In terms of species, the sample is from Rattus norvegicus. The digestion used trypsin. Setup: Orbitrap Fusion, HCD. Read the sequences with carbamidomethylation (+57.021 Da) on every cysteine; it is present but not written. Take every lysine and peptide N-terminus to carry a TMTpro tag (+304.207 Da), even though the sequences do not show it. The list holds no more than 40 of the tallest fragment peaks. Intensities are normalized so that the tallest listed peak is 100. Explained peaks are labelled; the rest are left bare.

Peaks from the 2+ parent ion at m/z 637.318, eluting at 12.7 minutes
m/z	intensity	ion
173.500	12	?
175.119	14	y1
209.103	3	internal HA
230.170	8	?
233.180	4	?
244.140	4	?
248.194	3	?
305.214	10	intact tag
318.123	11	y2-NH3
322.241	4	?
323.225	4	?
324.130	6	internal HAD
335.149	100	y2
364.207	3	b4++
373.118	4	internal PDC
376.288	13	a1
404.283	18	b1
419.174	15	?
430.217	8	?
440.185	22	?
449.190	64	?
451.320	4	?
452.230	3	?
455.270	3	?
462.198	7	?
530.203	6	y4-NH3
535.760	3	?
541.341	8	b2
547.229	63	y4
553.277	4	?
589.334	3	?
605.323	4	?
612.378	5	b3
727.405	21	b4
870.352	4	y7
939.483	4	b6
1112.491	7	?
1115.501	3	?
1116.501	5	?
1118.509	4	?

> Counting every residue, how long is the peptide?
Residue count: 8.

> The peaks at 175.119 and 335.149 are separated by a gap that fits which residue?
The difference is 160.030, which corresponds to cysteine (C) with carbamidomethylation, residue mass 160.031.

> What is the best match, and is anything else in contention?
- VHADPDCR (prob. 0.98)